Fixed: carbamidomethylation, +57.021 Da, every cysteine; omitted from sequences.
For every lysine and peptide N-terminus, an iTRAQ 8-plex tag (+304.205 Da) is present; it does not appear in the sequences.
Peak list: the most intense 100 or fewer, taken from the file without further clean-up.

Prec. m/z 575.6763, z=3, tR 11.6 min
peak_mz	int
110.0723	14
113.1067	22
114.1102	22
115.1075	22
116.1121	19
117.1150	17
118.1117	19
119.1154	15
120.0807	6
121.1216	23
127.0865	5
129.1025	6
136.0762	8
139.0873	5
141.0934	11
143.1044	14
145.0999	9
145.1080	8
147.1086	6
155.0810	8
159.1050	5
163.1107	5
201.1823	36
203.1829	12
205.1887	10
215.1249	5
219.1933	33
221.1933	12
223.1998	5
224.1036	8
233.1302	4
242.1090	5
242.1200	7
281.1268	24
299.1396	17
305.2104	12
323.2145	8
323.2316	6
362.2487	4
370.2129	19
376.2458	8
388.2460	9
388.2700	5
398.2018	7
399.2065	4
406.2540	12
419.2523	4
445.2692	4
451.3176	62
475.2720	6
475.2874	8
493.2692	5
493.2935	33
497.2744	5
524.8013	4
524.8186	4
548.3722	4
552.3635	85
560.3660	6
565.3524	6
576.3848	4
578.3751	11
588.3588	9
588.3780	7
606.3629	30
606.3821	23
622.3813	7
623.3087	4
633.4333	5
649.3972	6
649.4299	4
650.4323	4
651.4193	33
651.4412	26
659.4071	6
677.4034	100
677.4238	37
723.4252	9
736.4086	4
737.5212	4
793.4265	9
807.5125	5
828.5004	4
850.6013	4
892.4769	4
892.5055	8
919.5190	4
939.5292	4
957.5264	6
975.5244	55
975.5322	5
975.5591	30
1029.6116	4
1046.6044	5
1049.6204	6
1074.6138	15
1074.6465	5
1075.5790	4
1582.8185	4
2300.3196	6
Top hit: TSLAPGSGVVTK
Assignment confidence: 99%
Modifications: only the fixed ones
Formula: C62[13C]14H133N19[15N]2O23
Error: -12.9 ppm
Bond coverage: 9 of 11
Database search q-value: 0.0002
Stretches of unproven order: P5-S7
Fragment assignments:
  451.32 y1+
  552.36 y2+
  651.44 y3+
  807.51 y5+
  524.82 y8++
  406.25 b1+
  493.29 b2+
  606.38 b3+
  677.40 b4+
  975.53 b8+
  1074.61 b9+
  633.43 y3-H2O+
  475.29 b2-H2O+
  588.36 b3-H2O+
  659.41 b4-H2O+
  957.53 b8-H2O+
  578.38 a3+
  398.20 int PGSGV
  497.27 int PGSGVV
  305.21 cleaved tag
  113.11 tag reporter
  114.11 tag reporter
  115.11 tag reporter
  116.11 tag reporter
  117.12 tag reporter
  118.11 tag reporter
  119.12 tag reporter
  121.12 tag reporter
  399.21 int PGSGV isotope

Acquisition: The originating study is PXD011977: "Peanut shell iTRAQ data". Source species: Arachis hypogaea. Sample conditions: run type: fraction series; material: shell; extract: high-pH reversed-phase peptide fraction; itraq channels: mixed treatment conditions. The sample was digested using trypsin. Note that the instrument was TripleTOF 5600.